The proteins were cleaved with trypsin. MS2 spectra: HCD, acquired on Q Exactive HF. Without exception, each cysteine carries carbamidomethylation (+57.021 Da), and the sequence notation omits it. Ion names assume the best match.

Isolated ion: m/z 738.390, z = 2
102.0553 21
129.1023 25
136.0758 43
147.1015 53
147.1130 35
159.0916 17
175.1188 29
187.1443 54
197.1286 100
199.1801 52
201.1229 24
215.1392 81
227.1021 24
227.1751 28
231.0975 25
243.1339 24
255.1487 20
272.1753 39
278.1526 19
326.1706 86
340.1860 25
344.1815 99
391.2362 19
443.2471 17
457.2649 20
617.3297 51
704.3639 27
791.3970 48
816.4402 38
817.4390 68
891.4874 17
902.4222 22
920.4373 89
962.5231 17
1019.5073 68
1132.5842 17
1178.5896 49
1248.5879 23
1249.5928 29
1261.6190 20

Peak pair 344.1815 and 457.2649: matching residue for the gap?
The residue matching the gap of 113.0834 is leucine or isoleucine (L/I), residue mass 113.0841.

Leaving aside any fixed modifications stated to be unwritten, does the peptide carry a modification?
No, none.

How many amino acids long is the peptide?
A total of 13 residues.

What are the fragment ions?
y1 at 147.1130 | y2 at 278.1526 | y3 at 391.2362 | y5 at 617.3297 | y6 at 704.3639 | y7 at 791.3970 | y8 at 920.4373 | y9 at 1019.5073 | y10 at 1132.5842 | b2 at 215.1392 | b3 at 344.1815 | b4 at 457.2649 | y1-H2O at 129.1023 | y8-H2O at 902.4222 | b2-H2O at 197.1286 | b3-H2O at 326.1706 | a2 at 187.1443 | PE internal at 227.1021 | TE internal at 231.0975 | EL internal at 243.1339 | PEL internal at 340.1860 | TELV internal at 443.2471 | Imm-E at 102.0553

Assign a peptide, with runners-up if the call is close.
LTELVESSPELMK
Confidence: firm, 99%

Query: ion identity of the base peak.
m/z 197.1286 corresponds to b2-H2O, i.e. the first 2 residues (LT), charge 1+ after loss of water.

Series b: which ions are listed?
b2, b3 and b4.

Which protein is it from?
Cytoplasmic dynein 2 heavy chain 1 (DHC1B, Q9SMH5), residues 2851 to 2863; number of other genes with the same peptide: 1.

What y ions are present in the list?
y1, y2, y3, y5, y6, y7, y8, y9 and y10.